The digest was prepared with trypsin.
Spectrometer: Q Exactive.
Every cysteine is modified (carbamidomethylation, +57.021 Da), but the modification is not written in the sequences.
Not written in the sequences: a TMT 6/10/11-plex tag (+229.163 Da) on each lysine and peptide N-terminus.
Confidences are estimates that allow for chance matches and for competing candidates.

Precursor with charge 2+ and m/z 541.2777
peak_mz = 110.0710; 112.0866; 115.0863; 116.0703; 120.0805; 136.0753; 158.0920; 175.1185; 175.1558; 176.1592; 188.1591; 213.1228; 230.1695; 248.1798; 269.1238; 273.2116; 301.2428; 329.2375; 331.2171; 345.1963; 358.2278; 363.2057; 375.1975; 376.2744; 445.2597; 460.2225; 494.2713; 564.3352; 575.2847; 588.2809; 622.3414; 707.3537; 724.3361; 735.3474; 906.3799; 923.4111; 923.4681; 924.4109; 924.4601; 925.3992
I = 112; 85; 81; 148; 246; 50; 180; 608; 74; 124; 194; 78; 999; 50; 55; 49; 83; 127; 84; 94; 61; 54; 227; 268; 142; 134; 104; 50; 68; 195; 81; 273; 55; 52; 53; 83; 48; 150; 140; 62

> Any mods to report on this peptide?
No modification to report.

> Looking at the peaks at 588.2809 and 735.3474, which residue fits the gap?
The step is 147.0665; phenylalanine (F) has residue mass 147.0684 and matches it.

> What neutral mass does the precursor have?
Taking the proton mass 1.00728 off the m/z and then multiplying by 2 gives 1080.541 Da.

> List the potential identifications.
QDDFTAR [95%]

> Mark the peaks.
112.0866 is Imm-R-NH3; 120.0805 is Imm-F; 158.0920 is y1-NH3; 175.1185 is y1; 230.1695 is cleaved tag; 358.2278 is b1; 445.2597 is a2; 494.2713 is y4; 588.2809 is b3; 707.3537 is a4; 735.3474 is b4

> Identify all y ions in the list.
y1 and y4.

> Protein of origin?
Glutathione synthetase (GSS, P48637), residues 96 to 102.